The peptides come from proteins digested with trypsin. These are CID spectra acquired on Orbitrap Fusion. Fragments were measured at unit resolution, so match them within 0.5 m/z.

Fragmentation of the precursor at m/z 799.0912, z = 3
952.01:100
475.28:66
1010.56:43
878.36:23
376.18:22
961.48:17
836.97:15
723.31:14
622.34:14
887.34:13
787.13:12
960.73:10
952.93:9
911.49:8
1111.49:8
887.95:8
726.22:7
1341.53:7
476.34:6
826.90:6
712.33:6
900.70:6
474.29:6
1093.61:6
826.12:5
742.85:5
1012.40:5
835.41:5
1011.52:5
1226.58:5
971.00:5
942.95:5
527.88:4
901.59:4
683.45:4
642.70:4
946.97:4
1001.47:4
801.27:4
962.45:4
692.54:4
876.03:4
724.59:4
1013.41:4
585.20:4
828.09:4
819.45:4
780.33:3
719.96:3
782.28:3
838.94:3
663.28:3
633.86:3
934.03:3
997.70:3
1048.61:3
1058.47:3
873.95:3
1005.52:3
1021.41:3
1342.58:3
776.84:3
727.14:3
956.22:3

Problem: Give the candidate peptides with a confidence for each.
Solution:
* EILVGDVGQTVDDPYATFVK[TMT6plex] (99%)

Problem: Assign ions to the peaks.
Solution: 376.18 [y1]; 475.28 [y2]; 476.34 [y2 isotope]; 585.20 [y8^2+]; 622.34 [y3]; 719.96 [b14^2+]; 723.31 [y4]; 726.22 [b7]; 727.14 [b7 isotope]; 742.85 [y11^2+]; 801.27 [b15^2+]; 835.41 [y13^2+]; 836.97 [b16^2+]; 878.36 [b17-H2O^2+]; 887.34 [b17^2+]; 911.49 [b9]; 952.01 [b18-H2O^2+]; 960.73 [b18^2+]; 971.00 [y16^2+]; 1010.56 [b19^2+]; 1012.40 [b10]; 1013.41 [b10 isotope]; 1111.49 [b11]; 1226.58 [b12]; 1341.53 [b13]; 1342.58 [b13 isotope]